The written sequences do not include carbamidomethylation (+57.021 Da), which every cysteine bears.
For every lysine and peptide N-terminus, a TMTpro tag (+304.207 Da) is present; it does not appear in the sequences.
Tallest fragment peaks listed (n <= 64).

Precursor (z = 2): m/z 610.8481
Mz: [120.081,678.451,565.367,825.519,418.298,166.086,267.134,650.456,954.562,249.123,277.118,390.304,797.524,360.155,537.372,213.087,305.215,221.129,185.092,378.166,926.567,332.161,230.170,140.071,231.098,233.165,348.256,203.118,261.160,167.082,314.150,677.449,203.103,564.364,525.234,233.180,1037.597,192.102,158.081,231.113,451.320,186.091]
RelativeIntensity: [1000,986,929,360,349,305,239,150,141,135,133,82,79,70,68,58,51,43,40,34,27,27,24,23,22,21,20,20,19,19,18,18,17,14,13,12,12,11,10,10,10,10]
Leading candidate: LFIFETF (prob. 0.99)
Modifications: only the fixed ones
Bond coverage: 6 of 6
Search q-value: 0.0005
Neutral mass: 1219.682 Da
Peptide ends: one end was not made by the enzyme
Annotation: immonium F (120.081), y1 (166.086), internal-ET-CO (203.103), internal-ET-H2O (213.087), internal-ET (231.098), internal-FI-CO (233.165), y2-H2O (249.123), internal-FI (261.160), y2 (267.134), internal-FE (277.118), cleaved tag (305.215), y3-H2O (378.166), a1 (390.304), b1 (418.298), y4-H2O (525.234), a2 (537.372), b2 (565.367), a3 (650.456), b3 (678.451), a4 (797.524), b4 (825.519), a5 (926.567), b5 (954.562), b6-H2O (1037.597)

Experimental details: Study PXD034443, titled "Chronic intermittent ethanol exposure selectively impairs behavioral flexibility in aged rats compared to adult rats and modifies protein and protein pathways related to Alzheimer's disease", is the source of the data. Species of origin: Rattus norvegicus. Recorded for this sample: material: hippocampus; time: aged (70 weeks old at start); tmt mix: ethanol gavage and water gavage rats; fraction: 5. Proteolysis: trypsin. Acquisition was done on Q Exactive HF.